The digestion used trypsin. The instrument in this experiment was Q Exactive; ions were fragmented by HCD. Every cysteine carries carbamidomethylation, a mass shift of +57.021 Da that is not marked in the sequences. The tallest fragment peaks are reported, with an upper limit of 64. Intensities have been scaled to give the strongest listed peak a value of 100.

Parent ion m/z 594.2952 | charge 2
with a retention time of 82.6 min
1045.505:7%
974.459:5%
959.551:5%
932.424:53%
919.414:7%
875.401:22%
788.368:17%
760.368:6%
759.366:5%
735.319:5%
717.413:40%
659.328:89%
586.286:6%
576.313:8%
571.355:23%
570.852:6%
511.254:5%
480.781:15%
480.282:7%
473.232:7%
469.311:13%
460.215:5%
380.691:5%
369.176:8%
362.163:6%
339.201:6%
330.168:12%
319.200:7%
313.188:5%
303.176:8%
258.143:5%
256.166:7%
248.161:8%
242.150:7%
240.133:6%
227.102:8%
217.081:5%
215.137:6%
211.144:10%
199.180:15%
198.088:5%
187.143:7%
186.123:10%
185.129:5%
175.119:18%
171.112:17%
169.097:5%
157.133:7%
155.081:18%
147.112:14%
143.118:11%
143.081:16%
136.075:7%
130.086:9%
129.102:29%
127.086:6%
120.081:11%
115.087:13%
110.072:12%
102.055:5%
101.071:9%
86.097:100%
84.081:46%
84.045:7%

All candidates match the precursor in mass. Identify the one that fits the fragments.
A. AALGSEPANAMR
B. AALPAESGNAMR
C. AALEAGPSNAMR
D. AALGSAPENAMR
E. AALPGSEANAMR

AALGSEPANAMR (A). Match counts for b and y ions: 10 for A, 5 for B, 5 for C, 8 for D and 5 for E.

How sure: 0.99
Fragment assignments: 84.045 = immonium E-H2O | 86.097 = immonium L/I | 102.055 = immonium E | 115.087 = a2 | 143.081 = b2 | 143.118 = int LG-CO | 157.133 = int AL-CO | 169.097 = int PA | 171.112 = int LG | 175.119 = y1 | 185.129 = int AL | 217.081 = int SE | 227.102 = int EP | 240.133 = int LGS-H2O | 242.150 = int ALG | 256.166 = b3 | 258.143 = int LGS | 313.188 = b4 | 330.168 = y6++ | 511.254 = b6-H2O | 659.328 = y6 | 788.368 = y7 | 875.401 = y8 | 932.424 = y9 | 1045.505 = y10